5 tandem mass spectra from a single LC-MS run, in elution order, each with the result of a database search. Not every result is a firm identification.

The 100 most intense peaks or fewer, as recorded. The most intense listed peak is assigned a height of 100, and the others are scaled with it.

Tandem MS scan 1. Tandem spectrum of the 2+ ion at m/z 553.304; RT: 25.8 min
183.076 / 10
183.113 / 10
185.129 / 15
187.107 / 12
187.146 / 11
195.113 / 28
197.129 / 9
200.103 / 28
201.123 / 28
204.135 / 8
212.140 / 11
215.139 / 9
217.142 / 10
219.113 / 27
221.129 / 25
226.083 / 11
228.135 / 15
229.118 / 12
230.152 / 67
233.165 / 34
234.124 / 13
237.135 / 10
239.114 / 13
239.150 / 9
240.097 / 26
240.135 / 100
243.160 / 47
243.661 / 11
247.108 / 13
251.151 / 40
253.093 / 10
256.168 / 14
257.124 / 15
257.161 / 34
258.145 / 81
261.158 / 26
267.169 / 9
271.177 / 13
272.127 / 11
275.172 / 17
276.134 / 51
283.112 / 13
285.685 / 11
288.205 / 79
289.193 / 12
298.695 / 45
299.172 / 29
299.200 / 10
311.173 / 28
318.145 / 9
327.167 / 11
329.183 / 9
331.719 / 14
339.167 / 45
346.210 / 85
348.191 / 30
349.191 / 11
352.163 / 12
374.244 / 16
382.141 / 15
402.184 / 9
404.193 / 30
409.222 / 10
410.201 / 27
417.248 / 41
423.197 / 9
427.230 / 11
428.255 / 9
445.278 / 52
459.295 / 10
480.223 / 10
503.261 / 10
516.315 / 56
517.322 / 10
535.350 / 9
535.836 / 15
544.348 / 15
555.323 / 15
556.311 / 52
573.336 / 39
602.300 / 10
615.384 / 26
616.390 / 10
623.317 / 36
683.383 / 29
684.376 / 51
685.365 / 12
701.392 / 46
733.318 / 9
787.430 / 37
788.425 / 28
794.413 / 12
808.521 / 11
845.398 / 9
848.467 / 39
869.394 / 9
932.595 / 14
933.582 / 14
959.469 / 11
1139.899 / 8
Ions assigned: y2 +QK 275.17, y3 +A 346.21, y4 +V 445.28, y5 +Q 573.34, y6 +Q 701.39, y7 +F 848.47, b3 +GSL 258.15, y2-H2O 257.16, y3-NH3 329.18, y4-NH3 428.26, y5-NH3 556.31, y6-NH3 684.38, b3-H2O 240.14, a3 230.15, int. QVA 299.17, int. SLF 348.19, int. FQQ 404.19, int. QQVA 427.23, int. FQQV 503.26, int. SLF iso1 349.19
Likeliest peptide: GSLFQQVAQK (confidence 0.99)

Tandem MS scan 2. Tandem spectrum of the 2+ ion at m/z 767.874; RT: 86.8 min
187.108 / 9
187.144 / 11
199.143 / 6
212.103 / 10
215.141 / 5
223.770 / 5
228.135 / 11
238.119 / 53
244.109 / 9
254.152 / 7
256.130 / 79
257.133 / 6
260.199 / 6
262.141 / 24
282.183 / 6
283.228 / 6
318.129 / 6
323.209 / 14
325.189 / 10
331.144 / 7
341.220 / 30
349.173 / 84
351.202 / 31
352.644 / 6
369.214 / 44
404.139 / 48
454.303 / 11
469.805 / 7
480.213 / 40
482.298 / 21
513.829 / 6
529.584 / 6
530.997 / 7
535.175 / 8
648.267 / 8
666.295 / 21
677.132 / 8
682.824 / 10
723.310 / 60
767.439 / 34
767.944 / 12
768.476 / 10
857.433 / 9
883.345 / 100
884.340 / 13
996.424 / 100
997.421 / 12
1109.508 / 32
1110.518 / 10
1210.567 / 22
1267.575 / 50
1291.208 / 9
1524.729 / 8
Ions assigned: y2 +DK 262.14, y3 +S 349.17, y4 +M 480.21, y5 +W 666.30, y6 +G 723.31, y7 +C[Carbamidomethyl] 883.35, y8 +L 996.42, y9 +L 1109.51, y10 +T 1210.57, y11 +G 1267.58, y12++ +P 682.82, b4 325.19, int. TL-CO 187.14, int. TL 215.14, int. PGT-H2O 238.12, int. GW 244.11, int. PGT 256.13, int. WM 318.13, int. LC[Carbamidomethyl]G 331.14, int. IPGT 369.21, int. C[Carbamidomethyl]GW 404.14, int. PGTLL 482.30, int. PGT iso1 257.13, y7 iso1 884.34, y8 iso1 997.42, y9 iso1 1110.52
Likeliest peptide: GIPGTLLC[Carbamidomethyl]GWMSDK (confidence 0.50); else GIPGTLIC[Carbamidomethyl]GWMSDK (confidence 0.50)

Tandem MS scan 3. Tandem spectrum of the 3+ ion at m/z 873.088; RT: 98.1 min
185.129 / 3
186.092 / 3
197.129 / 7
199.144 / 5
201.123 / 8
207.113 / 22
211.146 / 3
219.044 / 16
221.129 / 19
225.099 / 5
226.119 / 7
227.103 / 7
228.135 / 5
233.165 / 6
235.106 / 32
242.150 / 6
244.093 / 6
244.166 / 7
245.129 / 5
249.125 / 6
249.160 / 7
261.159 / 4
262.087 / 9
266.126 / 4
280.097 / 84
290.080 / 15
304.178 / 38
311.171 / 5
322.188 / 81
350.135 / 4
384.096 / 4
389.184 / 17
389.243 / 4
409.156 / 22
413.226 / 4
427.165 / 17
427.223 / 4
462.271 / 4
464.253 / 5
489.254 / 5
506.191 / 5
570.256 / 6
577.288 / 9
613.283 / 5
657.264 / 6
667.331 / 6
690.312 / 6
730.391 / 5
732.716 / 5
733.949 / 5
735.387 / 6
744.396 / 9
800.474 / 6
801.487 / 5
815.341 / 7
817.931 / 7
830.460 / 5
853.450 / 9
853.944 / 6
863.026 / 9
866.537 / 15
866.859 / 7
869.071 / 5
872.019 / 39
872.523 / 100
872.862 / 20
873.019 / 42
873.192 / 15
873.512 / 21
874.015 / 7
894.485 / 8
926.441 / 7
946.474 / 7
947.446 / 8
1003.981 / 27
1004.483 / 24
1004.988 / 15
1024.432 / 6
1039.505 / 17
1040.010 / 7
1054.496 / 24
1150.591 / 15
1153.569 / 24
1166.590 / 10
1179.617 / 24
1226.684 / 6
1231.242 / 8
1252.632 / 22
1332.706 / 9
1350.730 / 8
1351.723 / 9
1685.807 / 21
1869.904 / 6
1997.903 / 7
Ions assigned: y2 +TC[Carbamidomethyl] 280.10, y3 +F 427.17, b2 +AI 185.13, b3 +H 322.19, b8 894.49, b10 +QQ 1150.59, b12 +IS 1350.73, b13++ +H 744.40, b14++ +F 817.93, b15++ +A 853.45, b17++ +AD 946.47, b18++ +D 1003.98, b19++ +A 1039.51, y2-H2O 262.09, y3-H2O 409.16, b3-H2O 304.18, b12-H2O 1332.71, b13-H2O++ 735.39, int. IS 201.12, int. FT-CO 221.13, int. SH 225.10, int. PQ 226.12, int. IF-CO 233.17, int. QI 242.15, int. FT 249.13, int. IF 261.16, int. PQY 389.18, b15++ iso1 853.94, b18++ iso1 1004.48, b18++ iso2 1004.99, b19++ iso1 1040.01, b12 iso1 1351.72
Likeliest peptide: AIHPQYLAQQISHFAADDAIFTC[Carbamidomethyl] (confidence 0.99)

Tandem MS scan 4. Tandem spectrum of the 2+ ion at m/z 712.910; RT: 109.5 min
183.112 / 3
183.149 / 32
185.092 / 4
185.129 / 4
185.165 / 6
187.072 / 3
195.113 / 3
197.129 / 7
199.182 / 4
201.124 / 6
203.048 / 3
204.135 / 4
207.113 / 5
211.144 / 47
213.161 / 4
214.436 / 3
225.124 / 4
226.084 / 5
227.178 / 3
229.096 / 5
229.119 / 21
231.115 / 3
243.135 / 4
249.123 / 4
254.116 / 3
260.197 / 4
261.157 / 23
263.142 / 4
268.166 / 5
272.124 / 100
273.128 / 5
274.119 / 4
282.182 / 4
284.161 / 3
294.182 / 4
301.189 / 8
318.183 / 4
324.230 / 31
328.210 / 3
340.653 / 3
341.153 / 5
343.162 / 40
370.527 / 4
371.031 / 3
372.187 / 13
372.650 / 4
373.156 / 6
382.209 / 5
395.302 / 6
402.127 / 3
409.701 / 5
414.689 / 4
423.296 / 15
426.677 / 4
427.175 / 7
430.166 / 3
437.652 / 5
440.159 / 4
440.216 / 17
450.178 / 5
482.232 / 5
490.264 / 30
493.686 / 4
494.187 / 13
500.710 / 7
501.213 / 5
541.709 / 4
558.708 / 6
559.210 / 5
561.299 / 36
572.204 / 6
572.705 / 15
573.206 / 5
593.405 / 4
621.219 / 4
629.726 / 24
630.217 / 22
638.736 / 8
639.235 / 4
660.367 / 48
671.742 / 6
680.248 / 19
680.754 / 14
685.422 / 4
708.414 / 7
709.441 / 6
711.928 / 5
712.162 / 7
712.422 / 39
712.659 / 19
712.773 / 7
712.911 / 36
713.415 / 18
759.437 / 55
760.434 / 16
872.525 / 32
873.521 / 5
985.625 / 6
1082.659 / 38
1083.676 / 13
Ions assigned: y2 +GK 204.14, y3 +G 261.16, y5 +TQ 490.26, y6 +A 561.30, y7 +V 660.37, y8 +V 759.44, y9 +I 872.53, y11 +PL 1082.66, b2 +[Carbamyl]-LD 272.12, b3 +A 343.16, b4 +P 440.22, y4-NH3 372.19, b2-H2O 254.12, parent++ 712.91, int. PL-CO 183.15, int. IV-CO 185.17, int. DA 187.07, int. LI-CO 199.18, int. PL 211.14, int. IV 213.16, int. LI 227.18, int. APL 282.18, int. PLI 324.23, int. PLIV 423.30, int. PLIVVA 593.41, b2 iso1 273.13, parent++ iso1 713.42, y8 iso1 760.43, y9 iso1 873.52
Likeliest peptide: [Carbamyl]-LDAPLIVVATQGGK (confidence 0.90)

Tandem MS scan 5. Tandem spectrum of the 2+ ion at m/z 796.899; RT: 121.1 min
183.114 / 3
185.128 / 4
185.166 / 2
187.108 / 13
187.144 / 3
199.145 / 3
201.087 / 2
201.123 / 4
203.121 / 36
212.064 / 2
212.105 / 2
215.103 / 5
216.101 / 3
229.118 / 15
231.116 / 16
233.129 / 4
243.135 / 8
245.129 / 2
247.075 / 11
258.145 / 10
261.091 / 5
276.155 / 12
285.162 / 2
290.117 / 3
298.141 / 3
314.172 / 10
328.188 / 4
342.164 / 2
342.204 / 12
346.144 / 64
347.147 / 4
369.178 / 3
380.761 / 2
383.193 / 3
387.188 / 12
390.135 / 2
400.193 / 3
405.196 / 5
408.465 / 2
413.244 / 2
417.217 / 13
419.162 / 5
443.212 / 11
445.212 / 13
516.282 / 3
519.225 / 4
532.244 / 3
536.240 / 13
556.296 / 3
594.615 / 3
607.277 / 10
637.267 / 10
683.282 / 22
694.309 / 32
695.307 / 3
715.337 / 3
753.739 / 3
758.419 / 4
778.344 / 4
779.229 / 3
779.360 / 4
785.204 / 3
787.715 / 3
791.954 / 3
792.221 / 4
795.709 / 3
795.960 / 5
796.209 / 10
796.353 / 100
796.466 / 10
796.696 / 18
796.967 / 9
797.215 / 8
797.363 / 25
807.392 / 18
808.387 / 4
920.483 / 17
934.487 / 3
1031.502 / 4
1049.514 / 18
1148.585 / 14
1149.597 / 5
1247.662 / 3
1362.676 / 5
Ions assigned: y2 +EK 276.16, y3 +E 405.20, y4 +M 536.24, y5 +A 607.28, y6 +S 694.31, y7 +I 807.39, y8 +L 920.48, y9 +E 1049.51, y10 +V 1148.59, y11 +V 1247.66, y12 +D 1362.68, b2 +VM 231.12, b3 +D 346.14, b4 +V 445.21, y2-H2O 258.15, y3-H2O 387.19, y9-H2O 1031.50, a2 203.12, a4 417.22, int. IS-H2O 183.11, int. DV-CO 187.11, int. VV 199.15, int. IS 201.12, int. DV 215.10, int. VE 229.12, int. EL 243.14, int. MD 247.08, int. ME 261.09, int. SAM 290.12, int. DVV 314.17, int. VVE 328.19, int. VEL 342.20, int. MEE 390.14, int. SAME 419.16, int. DVVE 443.21, b3 iso1 347.15, y6 iso1 695.31, y10 iso1 1149.60
Likeliest peptide: VMDVVELISAMEEK (confidence 0.99)

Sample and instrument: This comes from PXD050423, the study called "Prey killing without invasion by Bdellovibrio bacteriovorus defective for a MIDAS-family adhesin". Experimental condition: organism: Escherichia coli prey with Bdellovibrio bacteriovorus predator; strain: B. bacteriovorus HD100 Δbd0875 on E. coli S17-1; material: empty bdelloplasts enriched by Percoll gradient; genotype: predator deletion of bd0875 (MIDAS adhesin). Enzyme: trypsin. Instrument: Q Exactive (fragmentation by HCD).